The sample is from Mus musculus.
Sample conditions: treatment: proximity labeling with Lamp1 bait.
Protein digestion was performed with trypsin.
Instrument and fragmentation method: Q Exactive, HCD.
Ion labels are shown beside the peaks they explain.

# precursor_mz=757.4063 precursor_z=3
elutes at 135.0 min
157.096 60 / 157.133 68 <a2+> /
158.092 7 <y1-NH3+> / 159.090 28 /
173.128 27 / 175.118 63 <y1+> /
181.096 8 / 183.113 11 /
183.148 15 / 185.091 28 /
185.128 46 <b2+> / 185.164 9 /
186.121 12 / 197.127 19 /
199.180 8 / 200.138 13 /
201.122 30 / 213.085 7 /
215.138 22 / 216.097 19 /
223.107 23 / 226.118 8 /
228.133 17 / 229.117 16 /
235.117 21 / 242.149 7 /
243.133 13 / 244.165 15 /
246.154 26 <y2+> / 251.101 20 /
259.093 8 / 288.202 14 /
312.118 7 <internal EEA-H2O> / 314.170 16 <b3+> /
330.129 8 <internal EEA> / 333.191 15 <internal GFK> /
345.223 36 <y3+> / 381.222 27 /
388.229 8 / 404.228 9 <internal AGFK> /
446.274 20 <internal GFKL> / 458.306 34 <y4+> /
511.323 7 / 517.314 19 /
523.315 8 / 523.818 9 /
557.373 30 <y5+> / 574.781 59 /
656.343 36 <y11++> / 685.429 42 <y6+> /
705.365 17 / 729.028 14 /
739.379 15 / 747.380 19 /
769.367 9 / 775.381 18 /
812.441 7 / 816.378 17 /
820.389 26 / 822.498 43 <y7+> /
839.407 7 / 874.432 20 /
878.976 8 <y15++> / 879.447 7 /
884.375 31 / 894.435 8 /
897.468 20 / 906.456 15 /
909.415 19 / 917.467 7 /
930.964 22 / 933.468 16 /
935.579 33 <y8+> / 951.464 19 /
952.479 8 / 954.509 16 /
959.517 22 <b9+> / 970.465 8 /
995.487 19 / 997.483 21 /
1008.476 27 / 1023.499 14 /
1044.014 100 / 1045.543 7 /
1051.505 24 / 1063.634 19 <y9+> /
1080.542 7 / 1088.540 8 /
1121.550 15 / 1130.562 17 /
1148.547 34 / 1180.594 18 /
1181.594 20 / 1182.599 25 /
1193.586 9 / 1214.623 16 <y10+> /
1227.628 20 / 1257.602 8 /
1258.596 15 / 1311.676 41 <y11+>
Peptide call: ALEEAGFKLPC[Trioxidation]QLHQVIVAR
Assignment confidence: probable
PTMs: trioxidation on C11; Calculated monoisotopic mass: 2269.1889 Da; Precursor error: +3.6 ppm; Protein: Calpain-2 catalytic subunit (Capn2, O08529); Precursor neutral mass: 2269.197 Da; Residues whose order the peaks leave open: A1-L2, E4-A5, G6-L9